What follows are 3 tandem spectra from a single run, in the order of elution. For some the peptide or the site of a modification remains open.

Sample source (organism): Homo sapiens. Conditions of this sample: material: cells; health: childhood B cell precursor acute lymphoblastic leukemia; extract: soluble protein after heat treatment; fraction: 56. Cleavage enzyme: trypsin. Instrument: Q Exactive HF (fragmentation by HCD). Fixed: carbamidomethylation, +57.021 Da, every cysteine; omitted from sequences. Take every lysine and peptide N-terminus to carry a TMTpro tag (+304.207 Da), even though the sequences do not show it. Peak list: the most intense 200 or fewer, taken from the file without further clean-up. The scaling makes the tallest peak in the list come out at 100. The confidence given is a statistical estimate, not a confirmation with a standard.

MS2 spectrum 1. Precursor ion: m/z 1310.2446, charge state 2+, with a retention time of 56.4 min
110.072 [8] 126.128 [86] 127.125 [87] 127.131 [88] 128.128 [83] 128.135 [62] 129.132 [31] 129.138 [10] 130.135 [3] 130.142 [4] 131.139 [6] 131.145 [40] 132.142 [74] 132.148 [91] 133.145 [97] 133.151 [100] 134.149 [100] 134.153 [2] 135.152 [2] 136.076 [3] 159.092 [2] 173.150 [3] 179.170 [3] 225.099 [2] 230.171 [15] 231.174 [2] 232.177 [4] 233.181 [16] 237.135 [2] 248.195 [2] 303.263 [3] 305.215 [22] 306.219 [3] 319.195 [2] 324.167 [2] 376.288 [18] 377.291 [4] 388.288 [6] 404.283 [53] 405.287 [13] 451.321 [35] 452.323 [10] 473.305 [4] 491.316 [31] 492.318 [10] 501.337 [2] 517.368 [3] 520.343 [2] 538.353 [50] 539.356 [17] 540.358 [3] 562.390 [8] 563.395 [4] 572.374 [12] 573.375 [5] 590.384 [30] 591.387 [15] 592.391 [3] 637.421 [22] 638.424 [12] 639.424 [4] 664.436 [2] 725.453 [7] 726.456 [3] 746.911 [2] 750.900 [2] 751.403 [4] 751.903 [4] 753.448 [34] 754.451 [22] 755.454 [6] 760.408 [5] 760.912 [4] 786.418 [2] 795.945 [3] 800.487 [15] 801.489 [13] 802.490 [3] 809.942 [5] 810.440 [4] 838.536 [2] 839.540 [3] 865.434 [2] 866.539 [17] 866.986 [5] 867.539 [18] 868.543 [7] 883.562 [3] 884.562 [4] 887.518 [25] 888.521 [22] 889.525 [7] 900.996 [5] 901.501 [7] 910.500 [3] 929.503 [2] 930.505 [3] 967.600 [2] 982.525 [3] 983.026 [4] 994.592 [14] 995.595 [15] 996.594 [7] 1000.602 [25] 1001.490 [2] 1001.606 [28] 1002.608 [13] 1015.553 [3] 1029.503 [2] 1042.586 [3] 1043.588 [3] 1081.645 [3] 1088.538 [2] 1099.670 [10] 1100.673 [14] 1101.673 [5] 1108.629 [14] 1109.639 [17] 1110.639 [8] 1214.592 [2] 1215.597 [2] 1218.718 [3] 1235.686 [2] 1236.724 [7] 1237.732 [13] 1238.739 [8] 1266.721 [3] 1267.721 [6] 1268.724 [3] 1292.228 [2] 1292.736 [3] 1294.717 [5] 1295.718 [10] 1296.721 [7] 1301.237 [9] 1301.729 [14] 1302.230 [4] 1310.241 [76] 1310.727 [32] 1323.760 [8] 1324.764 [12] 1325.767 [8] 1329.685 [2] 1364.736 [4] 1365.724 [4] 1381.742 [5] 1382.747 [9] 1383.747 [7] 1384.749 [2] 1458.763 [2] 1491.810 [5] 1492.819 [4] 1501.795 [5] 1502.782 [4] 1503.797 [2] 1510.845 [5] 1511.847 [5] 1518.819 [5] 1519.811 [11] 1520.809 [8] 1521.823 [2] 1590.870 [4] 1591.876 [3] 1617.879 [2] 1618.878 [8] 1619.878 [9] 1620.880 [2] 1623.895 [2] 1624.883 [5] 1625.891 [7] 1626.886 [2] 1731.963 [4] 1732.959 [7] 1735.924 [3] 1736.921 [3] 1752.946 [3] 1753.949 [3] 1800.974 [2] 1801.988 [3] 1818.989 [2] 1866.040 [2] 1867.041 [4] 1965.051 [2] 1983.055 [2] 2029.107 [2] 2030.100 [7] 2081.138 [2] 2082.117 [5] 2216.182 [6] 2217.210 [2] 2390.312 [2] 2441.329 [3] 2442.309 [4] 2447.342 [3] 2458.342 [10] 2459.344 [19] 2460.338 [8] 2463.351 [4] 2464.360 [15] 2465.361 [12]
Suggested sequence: VSVYLQNWSHVLSYVSK isolated at M+2
How sure: toss-up, 55%
Runners-up: VSVYLQN[+0.9840]WSHVLSYVSK isolated at M+1, toss-up, 45%
The extra dalton could be deamidation or an isotope peak.
Protein: COP9 signalosome complex subunit 1 (GPS1, Q13098)
Species: Homo sapiens
Explained peaks for the leading candidate: 110.072 imm(H), 126.128 reporter ion, 127.125 reporter ion, 127.131 reporter ion, 128.128 reporter ion, 128.135 reporter ion, 129.132 reporter ion, 129.138 reporter ion, 130.135 reporter ion, 130.142 reporter ion, 131.139 reporter ion, 131.145 reporter ion, 132.142 reporter ion, 132.148 reporter ion, 133.145 reporter ion, 133.151 reporter ion, 134.149 reporter ion, 134.153 reporter ion, 135.152 reporter ion, 136.076 imm(Y), 159.092 imm(W), 225.099 int. SH, 237.135 int. HV, 305.215 whole tag, 306.219 whole tag isotope, 324.167 int. SHV, 376.288 a1, 377.291 a1 isotope, 404.283 b1, 405.287 b1 isotope, 451.321 y1, 452.323 y1 isotope, 473.305 b2-H2O, 491.316 b2, 492.318 b2 isotope, 520.343 y2-H2O, 538.353 y2, 539.356 y2 isotope, 540.358 y2 2nd isotope, 562.390 a3, 563.395 a3 isotope, 572.374 b3-H2O, 573.375 b3-H2O isotope, 590.384 b3, 591.387 b3 isotope, 592.391 b3 2nd isotope, 637.421 y3, 638.424 y3 isotope, 639.424 y3 2nd isotope, 725.453 a4, 726.456 a4 isotope, 746.911 y10-NH3 2+, 750.900 b10-H2O 2+, 751.403 b10-H2O 2+ isotope, 751.903 b10-H2O 2+ 2nd isotope, 753.448 b4, 754.451 b4 isotope, 755.454 b4 2nd isotope, 800.487 y4, 801.489 y4 isotope, 802.490 y4 2nd isotope, 838.536 a5, 839.540 a5 isotope, 866.539 b5, 867.539 b5 isotope, 868.543 b5 2nd isotope, 887.518 y5, 888.521 y5 isotope, 889.525 y5 2nd isotope, 982.525 b14-NH3 2+, 983.026 b14-NH3 2+ isotope, 994.592 b6, 995.595 b6 isotope, 996.594 b6 2nd isotope, 1000.602 y6, 1001.606 y6 isotope, 1002.608 y6 2nd isotope, 1099.670 y7, 1100.673 y7 isotope, 1101.673 y7 2nd isotope, 1108.629 b7, 1109.639 b7 isotope, 1110.639 b7 2nd isotope, 1218.718 y8-H2O, 1236.724 y8, 1237.732 y8 isotope, 1238.739 y8 2nd isotope, 1266.721 a8, 1267.721 a8 isotope, 1268.724 a8 2nd isotope, 1294.717 b8, 1295.718 b8 isotope, 1296.721 b8 2nd isotope, 1323.760 y9, 1324.764 y9 isotope, 1325.767 y9 2nd isotope, 1381.742 b9, 1382.747 b9 isotope, 1383.747 b9 2nd isotope, 1384.749 b9 3rd isotope, 1518.819 b10, 1519.811 b10 isotope, 1520.809 b10 2nd isotope, 1521.823 b10 3rd isotope, 1617.879 b11, 1618.878 b11 isotope, 1619.878 b11 2nd isotope, 1620.880 b11 3rd isotope, 1623.895 y11, 1800.974 b13-NH3, 1801.988 b13-NH3 isotope

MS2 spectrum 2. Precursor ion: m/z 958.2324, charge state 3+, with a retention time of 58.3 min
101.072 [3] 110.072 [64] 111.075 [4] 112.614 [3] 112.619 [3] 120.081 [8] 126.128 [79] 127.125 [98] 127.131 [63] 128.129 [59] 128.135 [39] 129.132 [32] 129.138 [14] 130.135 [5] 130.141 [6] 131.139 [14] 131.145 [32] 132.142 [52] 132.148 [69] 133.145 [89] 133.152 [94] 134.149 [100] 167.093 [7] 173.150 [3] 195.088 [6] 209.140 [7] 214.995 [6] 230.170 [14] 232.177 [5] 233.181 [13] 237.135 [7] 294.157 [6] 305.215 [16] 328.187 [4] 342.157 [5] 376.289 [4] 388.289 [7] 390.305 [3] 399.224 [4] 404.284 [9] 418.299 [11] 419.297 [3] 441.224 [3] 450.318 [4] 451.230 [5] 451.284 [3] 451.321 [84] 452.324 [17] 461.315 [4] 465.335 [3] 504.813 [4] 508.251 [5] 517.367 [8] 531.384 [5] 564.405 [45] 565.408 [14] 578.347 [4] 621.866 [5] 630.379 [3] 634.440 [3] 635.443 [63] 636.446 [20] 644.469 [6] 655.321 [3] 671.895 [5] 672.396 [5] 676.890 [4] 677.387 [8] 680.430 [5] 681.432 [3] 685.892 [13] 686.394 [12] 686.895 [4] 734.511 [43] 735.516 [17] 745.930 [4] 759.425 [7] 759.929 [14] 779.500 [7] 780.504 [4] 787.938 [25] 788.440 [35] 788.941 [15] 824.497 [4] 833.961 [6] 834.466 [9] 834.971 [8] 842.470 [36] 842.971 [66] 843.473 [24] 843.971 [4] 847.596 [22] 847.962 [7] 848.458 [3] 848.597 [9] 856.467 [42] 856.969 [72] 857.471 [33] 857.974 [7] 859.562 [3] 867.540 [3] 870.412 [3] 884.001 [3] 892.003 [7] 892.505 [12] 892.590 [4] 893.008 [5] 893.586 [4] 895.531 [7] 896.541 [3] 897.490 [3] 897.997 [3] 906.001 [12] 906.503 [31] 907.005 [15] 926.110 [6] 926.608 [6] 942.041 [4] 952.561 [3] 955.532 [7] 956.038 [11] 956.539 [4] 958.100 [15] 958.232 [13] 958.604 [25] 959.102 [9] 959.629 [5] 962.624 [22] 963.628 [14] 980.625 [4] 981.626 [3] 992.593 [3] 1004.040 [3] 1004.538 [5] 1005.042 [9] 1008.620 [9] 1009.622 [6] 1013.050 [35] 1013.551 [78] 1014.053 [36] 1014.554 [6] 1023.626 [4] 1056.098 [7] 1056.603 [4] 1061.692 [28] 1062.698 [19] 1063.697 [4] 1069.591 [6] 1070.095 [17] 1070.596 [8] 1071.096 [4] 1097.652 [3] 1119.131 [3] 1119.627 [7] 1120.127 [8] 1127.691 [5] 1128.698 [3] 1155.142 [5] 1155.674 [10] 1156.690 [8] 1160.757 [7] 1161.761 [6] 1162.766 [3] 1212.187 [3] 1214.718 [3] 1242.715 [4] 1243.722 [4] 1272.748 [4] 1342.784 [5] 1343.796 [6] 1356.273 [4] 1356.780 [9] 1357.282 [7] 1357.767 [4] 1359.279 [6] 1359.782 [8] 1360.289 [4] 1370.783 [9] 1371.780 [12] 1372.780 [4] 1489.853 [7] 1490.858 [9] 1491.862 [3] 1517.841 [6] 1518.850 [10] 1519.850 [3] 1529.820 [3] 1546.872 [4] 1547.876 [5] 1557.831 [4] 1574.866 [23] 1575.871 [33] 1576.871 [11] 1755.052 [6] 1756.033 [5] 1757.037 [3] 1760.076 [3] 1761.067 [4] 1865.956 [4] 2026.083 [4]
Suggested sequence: RSLYALFSQFGHVVDIVALK isolated at M+1
How sure: near certain, 99%
Runners-up: nothing close
Share of listed intensity explained: 80%
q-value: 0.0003
Protein: U2 small nuclear ribonucleoprotein B'' (SNRPB2, P08579)
Species: Homo sapiens
Residues the ladder does not order: S2-Y4
Explained peaks: 101.072 imm(Q), 110.072 imm(H), 111.075 imm(H) isotope, 120.081 imm(F), 126.128 reporter ion, 127.125 reporter ion, 127.131 reporter ion, 128.129 reporter ion, 128.135 reporter ion, 129.132 reporter ion, 129.138 reporter ion, 130.135 reporter ion, 130.141 reporter ion, 131.139 reporter ion, 131.145 reporter ion, 132.142 reporter ion, 132.148 reporter ion, 133.145 reporter ion, 133.152 reporter ion, 134.149 reporter ion, 167.093 int. GH-CO, 195.088 int. GH, 209.140 int. HV-CO, 237.135 int. HV, 294.157 int. GHV, 305.215 whole tag, 328.187 int. VDI, 342.157 int. FGH, 399.224 int. DIVA, 441.224 int. FGHV, 451.230 int. HVVD, 451.321 y1, 452.324 y1 isotope, 461.315 b1, 504.813 b6 2+, 564.405 y2, 565.408 y2 isotope, 578.347 b7 2+, 621.866 b8 2+, 635.443 y3, 636.446 y3 isotope, 676.890 b9-H2O 2+, 677.387 b9-H2O 2+ isotope, 685.892 b9 2+, 686.394 b9 2+ isotope, 686.895 b9 2+ 2nd isotope, 734.511 y4, 735.516 y4 isotope, 759.425 b10 2+, 759.929 b10 2+ isotope, 787.938 b11 2+, 788.440 b11 2+ isotope, 788.941 b11 2+ 2nd isotope, 824.497 b4, 847.596 y5, 847.962 b12-NH3 2+, 848.458 b12-NH3 2+ isotope, 848.597 y5 isotope, 856.467 b12 2+, 856.969 b12 2+ isotope, 857.471 b12 2+ 2nd isotope, 857.974 b12 2+ 3rd isotope, 867.540 a5, 895.531 b5, 896.541 b5 isotope, 897.490 b13-NH3 2+, 897.997 b13-NH3 2+ isotope, 906.001 b13 2+, 906.503 b13 2+ isotope, 907.005 b13 2+ 2nd isotope, 955.532 b14 2+, 956.038 b14 2+ isotope, 956.539 b14 2+ 2nd isotope, 962.624 y6, 963.628 y6 isotope, 980.625 a6, 981.626 a6 isotope, 1004.040 b15-H2O 2+, 1004.538 b15-NH3 2+, 1005.042 b15-NH3 2+ isotope, 1008.620 b6, 1009.622 b6 isotope, 1013.050 b15 2+, 1013.551 b15 2+ isotope, 1014.053 b15 2+ 2nd isotope, 1014.554 b15 2+ 3rd isotope, 1061.692 y7, 1062.698 y7 isotope, 1063.697 y7 2nd isotope, 1069.591 b16 2+, 1070.095 b16 2+ isotope, 1070.596 b16 2+ 2nd isotope, 1071.096 b16 2+ 3rd isotope, 1119.131 b17 2+, 1119.627 b17 2+ isotope, 1120.127 b17 2+ 2nd isotope, 1160.757 y8, 1161.761 y8 isotope, 1162.766 y8 2nd isotope, 1214.718 a8, 1242.715 b8, 1243.722 b8 isotope, 1342.784 a9, 1343.796 a9 isotope, 1370.783 b9, 1371.780 b9 isotope, 1372.780 b9 2nd isotope, 1489.853 a10, 1490.858 a10 isotope, 1491.862 a10 2nd isotope, 1517.841 b10, 1518.850 b10 isotope, 1519.850 b10 2nd isotope, 1546.872 a11, 1547.876 a11 isotope, 1557.831 b11-NH3, 1574.866 b11, 1575.871 b11 isotope, 1576.871 b11 2nd isotope

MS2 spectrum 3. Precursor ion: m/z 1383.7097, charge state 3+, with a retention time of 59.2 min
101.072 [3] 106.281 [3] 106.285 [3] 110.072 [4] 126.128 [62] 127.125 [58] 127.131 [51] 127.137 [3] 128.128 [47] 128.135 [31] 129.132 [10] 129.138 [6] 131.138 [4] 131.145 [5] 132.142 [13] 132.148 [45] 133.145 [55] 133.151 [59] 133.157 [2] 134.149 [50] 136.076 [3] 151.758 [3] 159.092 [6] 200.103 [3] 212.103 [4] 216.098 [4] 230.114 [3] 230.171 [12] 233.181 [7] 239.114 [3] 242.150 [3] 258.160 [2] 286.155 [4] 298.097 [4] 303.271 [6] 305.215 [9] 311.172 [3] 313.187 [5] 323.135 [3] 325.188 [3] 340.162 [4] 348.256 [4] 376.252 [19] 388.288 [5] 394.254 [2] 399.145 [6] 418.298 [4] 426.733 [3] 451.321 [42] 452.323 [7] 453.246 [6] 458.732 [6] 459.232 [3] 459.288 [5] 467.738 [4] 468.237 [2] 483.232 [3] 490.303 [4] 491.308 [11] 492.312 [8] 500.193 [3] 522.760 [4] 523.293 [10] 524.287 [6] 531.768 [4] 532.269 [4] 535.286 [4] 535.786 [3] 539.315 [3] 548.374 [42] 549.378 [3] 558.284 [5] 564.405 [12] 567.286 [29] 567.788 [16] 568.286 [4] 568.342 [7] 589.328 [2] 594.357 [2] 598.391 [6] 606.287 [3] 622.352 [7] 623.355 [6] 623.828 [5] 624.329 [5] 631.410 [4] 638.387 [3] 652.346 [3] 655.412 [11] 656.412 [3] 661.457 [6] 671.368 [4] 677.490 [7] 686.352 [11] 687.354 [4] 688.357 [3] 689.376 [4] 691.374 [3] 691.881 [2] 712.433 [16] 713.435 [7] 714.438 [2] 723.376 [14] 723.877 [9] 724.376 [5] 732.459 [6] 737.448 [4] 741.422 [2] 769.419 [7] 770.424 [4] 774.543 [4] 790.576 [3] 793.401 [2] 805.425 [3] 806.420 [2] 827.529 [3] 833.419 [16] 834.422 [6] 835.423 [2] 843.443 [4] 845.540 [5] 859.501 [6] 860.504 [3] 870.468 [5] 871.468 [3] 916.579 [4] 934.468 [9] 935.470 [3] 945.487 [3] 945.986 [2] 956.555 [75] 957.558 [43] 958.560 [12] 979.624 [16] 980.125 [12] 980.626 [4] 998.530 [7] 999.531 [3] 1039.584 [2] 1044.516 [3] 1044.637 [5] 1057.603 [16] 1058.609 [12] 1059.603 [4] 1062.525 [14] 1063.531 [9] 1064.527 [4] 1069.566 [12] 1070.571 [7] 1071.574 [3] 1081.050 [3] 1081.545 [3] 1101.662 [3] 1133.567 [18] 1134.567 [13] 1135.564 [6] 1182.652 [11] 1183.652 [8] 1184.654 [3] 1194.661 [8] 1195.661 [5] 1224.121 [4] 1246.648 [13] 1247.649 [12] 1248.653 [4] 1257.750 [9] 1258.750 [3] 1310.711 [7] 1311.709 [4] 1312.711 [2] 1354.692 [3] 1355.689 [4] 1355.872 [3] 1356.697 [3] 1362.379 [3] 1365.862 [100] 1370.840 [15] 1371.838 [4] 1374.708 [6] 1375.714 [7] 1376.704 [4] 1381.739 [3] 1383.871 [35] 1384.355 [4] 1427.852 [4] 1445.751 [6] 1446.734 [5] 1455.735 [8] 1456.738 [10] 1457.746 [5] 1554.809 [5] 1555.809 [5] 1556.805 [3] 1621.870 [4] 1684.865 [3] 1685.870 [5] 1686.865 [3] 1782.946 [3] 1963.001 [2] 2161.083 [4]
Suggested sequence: AM[+15.9949]YFTQALQAGTVWVNTYNIVTCHTPFGGFK isolated at M+2
How sure: toss-up, 45%
Runners-up: AM[+15.9949]YFTQALQAGTVWVN[+0.9840]TYNIVTCHTPFGGFK isolated at M+1, long shot, 35%; AM[+15.9949]YFTQALQAGTVWVNTYN[+0.9840]IVTCHTPFGGFK isolated at M+1, long shot, 20%
The extra dalton could be deamidation or an isotope peak.
Protein: Aldehyde dehydrogenase X, mitochondrial (ALDH1B1, P30837)
Species: Homo sapiens
Explained peaks for the leading candidate: 101.072 imm(Q), 110.072 imm(H), 126.128 reporter ion, 127.125 reporter ion, 127.131 reporter ion, 127.137 reporter ion, 128.128 reporter ion, 128.135 reporter ion, 129.132 reporter ion, 129.138 reporter ion, 131.138 reporter ion, 131.145 reporter ion, 132.142 reporter ion, 132.148 reporter ion, 133.145 reporter ion, 133.151 reporter ion, 133.157 reporter ion, 134.149 reporter ion, 136.076 imm(Y), 159.092 imm(W), 212.103 int. AGT-H2O, 230.114 int. AGT, 305.215 whole tag, 313.187 int. QAL, 348.256 a1, 376.252 b1, 399.145 int. TCH, 451.321 y1, 452.323 y1 isotope, 459.288 b2-CH4SO, 500.193 int. TCHT, 523.293 b2, 598.391 y2, 622.352 b3-CH4SO, 623.355 b3-CH4SO isotope, 638.387 y3-NH3, 655.412 y3, 656.412 y3 isotope, 686.352 b3, 687.354 b3 isotope, 688.357 b3 2nd isotope, 712.433 y4, 713.435 y4 isotope, 714.438 y4 2nd isotope, 769.419 b4-CH4SO, 770.424 b4-CH4SO isotope, 805.425 a4, 833.419 b4, 834.422 b4 isotope, 835.423 b4 2nd isotope, 859.501 y5, 860.504 y5 isotope, 870.468 b5-CH4SO, 871.468 b5-CH4SO isotope, 934.468 b5, 935.470 b5 isotope, 956.555 y6, 957.558 y6 isotope, 958.560 y6 2nd isotope, 998.530 b6-CH4SO, 999.531 b6-CH4SO isotope, 1039.584 y7-H2O, 1044.516 b6-H2O, 1057.603 y7, 1058.609 y7 isotope, 1059.603 y7 2nd isotope, 1062.525 b6, 1063.531 b6 isotope, 1064.527 b6 2nd isotope, 1069.566 b7-CH4SO, 1070.571 b7-CH4SO isotope, 1071.574 b7-CH4SO 2nd isotope, 1133.567 b7, 1134.567 b7 isotope, 1135.564 b7 2nd isotope, 1182.652 b8-CH4SO, 1183.652 b8-CH4SO isotope, 1184.654 b8-CH4SO 2nd isotope, 1194.661 y8, 1195.661 y8 isotope, 1246.648 b8, 1247.649 b8 isotope, 1248.653 b8 2nd isotope, 1310.711 b9-CH4SO, 1311.709 b9-CH4SO isotope, 1312.711 b9-CH4SO 2nd isotope, 1354.692 y9, 1355.689 y9 isotope, 1356.697 y9 2nd isotope, 1374.708 b9, 1375.714 b9 isotope, 1381.739 b10-CH4SO, 1445.751 b10, 1455.735 y10, 1456.738 y10 isotope, 1457.746 y10 2nd isotope, 1554.809 y11, 1555.809 y11 isotope, 1556.805 y11 2nd isotope, 1684.865 b13-H2O, 1685.870 b13-NH3, 1686.865 b13-NH3 isotope